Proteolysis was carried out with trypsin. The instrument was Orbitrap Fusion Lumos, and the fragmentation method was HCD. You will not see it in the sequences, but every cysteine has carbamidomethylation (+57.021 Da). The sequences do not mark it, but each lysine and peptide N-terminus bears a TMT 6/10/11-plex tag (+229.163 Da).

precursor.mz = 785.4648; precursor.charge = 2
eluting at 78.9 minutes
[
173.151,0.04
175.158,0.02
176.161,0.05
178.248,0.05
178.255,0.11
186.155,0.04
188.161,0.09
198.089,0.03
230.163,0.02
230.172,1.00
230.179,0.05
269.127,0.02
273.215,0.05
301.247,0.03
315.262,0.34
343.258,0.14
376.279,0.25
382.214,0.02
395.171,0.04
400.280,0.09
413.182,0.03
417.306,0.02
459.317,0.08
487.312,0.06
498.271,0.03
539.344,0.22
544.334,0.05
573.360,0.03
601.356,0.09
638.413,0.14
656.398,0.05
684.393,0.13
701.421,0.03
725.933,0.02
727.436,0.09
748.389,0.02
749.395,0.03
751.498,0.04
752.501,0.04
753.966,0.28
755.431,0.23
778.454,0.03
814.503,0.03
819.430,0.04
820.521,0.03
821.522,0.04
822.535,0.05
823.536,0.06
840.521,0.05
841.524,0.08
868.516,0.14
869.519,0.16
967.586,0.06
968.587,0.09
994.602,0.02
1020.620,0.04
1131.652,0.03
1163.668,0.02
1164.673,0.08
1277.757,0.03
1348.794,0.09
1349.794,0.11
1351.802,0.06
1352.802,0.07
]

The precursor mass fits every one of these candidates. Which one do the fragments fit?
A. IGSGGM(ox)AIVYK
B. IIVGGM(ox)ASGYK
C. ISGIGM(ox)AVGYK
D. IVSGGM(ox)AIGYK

Best fit: A
Compare the matched b and y ions: 12 for A, 3 for B, 4 for C and 3 for D.

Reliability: secure, 99%
Annotated peaks: 230.17 [tag ion] | 315.26 [a1] | 376.28 [y1] | 755.43 [b7-64] | 539.34 [y2] | 343.26 [b1] | 638.41 [y3] | 868.52 [b8-64] | 684.39 [b6-64] | 601.36 [b5] | 400.28 [b2] | 459.32 [a3] | 967.59 [b9-64] | 487.31 [b3] | 822.54 [y5] | 544.33 [b4] | 819.43 [b7] | 751.50 [y4] | 573.36 [a5] | 748.39 [b6] | 1163.67 [y10-64]